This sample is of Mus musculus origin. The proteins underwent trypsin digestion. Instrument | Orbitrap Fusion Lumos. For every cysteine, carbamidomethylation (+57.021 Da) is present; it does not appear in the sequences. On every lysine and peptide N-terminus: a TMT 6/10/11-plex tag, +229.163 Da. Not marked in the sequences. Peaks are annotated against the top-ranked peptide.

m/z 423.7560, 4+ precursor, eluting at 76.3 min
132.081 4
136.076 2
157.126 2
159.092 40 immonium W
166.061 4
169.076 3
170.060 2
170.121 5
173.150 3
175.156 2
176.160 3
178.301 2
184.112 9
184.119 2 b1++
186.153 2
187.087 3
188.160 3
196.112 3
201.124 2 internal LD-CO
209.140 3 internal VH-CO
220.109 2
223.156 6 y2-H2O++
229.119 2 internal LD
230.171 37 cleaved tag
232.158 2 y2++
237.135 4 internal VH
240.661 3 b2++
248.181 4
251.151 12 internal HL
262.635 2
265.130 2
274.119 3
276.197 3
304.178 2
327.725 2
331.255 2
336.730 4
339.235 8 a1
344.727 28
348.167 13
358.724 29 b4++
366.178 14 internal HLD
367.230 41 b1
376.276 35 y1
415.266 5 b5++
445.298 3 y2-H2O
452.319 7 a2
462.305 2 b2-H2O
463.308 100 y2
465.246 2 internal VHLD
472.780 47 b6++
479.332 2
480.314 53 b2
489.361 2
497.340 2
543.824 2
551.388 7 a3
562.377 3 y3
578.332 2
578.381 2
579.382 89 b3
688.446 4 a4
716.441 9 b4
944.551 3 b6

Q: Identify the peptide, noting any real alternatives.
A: {"HLVHLDWVSK": 0.99}

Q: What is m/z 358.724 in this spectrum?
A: m/z 358.724 is identified as b4++, representing the first 4 residues (HLVH), charge 2+.